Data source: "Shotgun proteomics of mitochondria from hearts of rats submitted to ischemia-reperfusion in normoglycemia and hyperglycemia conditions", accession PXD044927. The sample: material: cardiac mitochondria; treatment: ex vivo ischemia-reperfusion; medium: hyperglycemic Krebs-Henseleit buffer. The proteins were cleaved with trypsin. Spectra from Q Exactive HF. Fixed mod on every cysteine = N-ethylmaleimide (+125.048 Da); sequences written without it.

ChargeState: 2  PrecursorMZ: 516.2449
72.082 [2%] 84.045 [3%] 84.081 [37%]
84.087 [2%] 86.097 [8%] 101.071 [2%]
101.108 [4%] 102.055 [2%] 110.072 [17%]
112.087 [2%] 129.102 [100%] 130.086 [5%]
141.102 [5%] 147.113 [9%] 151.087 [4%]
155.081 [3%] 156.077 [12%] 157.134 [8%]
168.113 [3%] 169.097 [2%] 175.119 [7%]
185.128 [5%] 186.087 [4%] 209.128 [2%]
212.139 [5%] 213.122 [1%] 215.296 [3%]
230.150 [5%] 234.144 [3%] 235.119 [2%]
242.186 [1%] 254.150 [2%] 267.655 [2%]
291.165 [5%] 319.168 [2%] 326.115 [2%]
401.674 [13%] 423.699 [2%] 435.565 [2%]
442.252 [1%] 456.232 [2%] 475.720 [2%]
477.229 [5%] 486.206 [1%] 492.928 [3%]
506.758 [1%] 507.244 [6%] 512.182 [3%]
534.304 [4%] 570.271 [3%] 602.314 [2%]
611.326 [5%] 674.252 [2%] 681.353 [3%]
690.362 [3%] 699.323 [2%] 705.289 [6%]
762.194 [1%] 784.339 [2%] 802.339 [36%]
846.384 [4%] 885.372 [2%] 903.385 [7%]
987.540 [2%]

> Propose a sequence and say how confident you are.
KTPCGEGSK, probability 99%

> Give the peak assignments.
84.045 (immonium E-H2O), 84.081 (immonium K-NH3), 101.108 (a1), 102.055 (immonium E), 129.102 (y1-H2O), 130.086 (y1-NH3), 147.113 (y1), 212.139 (b2-H2O), 213.122 (b2-NH3), 230.150 (b2), 234.144 (y2), 291.165 (y3), 401.674 (y7²⁺), 477.229 (y5), 507.244 (prec-H2O²⁺), 512.182 (PCGE internal), 705.289 (y6), 802.339 (y7), 885.372 (b8), 903.385 (y8)

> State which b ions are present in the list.
b2 and b8.